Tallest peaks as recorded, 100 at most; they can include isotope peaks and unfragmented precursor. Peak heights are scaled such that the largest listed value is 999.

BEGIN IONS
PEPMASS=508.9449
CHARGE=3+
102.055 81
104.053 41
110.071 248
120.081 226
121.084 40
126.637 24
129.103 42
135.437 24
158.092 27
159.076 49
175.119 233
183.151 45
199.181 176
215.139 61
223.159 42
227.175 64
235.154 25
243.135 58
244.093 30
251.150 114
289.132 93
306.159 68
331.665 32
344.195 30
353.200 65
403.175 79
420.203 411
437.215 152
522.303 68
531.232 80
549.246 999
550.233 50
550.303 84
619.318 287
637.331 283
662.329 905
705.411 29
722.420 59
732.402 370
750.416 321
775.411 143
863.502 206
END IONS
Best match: GELHLSILIENMR - confident
Monoisotopic mass: 1523.8130 Da
Intensity explained: 90%
Bonds covered: 9 of 12
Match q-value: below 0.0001
Protein: Large ribosomal subunit assembly factor BipA (bipA, O07631)
Species: Bacillus subtilis
Residues whose order the peaks leave open: G1-H4
What each peak is: y4 at 549.246, y5 at 662.329, y3 at 420.203, b7-H2O at 732.402, b7 at 750.416, b6-H2O at 619.318, b6 at 637.331, immonium H at 110.071, y1 at 175.119, b8 at 863.502, internal IL-CO at 199.181, b4 at 437.215, y6 at 775.411, internal LH at 251.150, y2-NH3 at 289.132, b5 at 550.303, immonium E at 102.055, y4-H2O at 531.232, y3-NH3 at 403.175, a5 at 522.303, y2 at 306.159, internal IL at 227.175, internal EL-CO at 215.139, a7 at 722.420, internal EL at 243.135, a2 at 159.076, immonium M at 104.053, y5^2+ at 331.665, internal EN at 244.093, y1-NH3 at 158.092

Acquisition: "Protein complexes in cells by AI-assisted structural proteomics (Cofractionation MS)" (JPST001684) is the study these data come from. Derived from Bacillus subtilis subsp. subtilis str. 168. Sample conditions: strain: 168. Digest: trypsin. Tandem mass spectra were obtained on Q Exactive.